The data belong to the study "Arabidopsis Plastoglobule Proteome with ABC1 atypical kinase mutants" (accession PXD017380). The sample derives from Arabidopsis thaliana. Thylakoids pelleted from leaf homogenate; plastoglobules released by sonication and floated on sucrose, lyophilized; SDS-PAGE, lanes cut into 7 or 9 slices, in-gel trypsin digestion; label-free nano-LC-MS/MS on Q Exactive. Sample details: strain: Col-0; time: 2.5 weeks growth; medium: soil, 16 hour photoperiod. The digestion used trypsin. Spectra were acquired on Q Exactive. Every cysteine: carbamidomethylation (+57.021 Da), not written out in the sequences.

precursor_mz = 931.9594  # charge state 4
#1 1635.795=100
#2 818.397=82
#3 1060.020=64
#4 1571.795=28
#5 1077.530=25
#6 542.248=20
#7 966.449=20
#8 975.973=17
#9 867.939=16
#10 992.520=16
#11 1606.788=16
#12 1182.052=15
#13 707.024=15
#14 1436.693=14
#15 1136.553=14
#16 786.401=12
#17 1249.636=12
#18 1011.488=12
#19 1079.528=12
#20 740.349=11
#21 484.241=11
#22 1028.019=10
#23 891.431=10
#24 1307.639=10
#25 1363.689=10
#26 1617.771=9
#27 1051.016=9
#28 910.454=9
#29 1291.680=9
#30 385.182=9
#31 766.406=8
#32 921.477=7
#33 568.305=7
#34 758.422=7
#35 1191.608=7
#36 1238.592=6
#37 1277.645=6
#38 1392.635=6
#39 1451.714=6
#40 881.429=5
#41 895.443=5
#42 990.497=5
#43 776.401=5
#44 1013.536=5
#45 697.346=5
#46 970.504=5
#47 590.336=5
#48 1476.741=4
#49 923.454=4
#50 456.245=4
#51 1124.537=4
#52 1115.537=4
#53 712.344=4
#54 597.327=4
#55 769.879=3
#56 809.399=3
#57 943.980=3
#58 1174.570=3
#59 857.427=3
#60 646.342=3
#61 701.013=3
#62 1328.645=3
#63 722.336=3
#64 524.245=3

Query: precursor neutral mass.
The m/z less the proton mass (1.00728), all multiplied by 4, is 3723.808 Da.

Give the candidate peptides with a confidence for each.
AVPDTLDPTPEILDEPASEVPSSSSISVDADKM(+15.99)APK
ID confidence: 95%
Lower-ranked matches: AVPDTLDPTPEILDEPASEVPSSSSISVDADKMAP(+15.99)K (prob. 5%)

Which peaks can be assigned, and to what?
y16 at 1635.795 | y16²⁺ at 818.397 | y21²⁺ at 1060.020 | y16-CH4SO at 1571.795 | y10 at 1077.530 | int(PDTLD) at 542.248 | y19²⁺ at 975.973 | y17²⁺ at 867.939 | b15 at 1606.788 | y23²⁺ at 1182.052 | b11 at 1136.553 | y16-CH4SO²⁺ at 786.401 | b12 at 1249.636 | y20²⁺ at 1011.488 | b5 at 484.241 | y21-CH4SO²⁺ at 1028.019 | y8 at 891.431 | y16-H2O at 1617.771 | y21-H2O²⁺ at 1051.016 | b9 at 910.454 | y24²⁺ at 1238.592 | y12 at 1277.645 | y14 at 1451.714 | y9 at 990.497 | y7 at 776.401 | y10-CH4SO at 1013.536 | int(PEILDE) at 697.346 | y5 at 590.336 | y18-H2O²⁺ at 923.454 | a5 at 456.245 | y22²⁺ at 1124.537 | y22-H2O²⁺ at 1115.537 | b6 at 597.327 | y15²⁺ at 769.879 | b8 at 809.399 | y19-CH4SO²⁺ at 943.980

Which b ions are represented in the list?
b5, b6, b8, b9, b11, b12 and b15.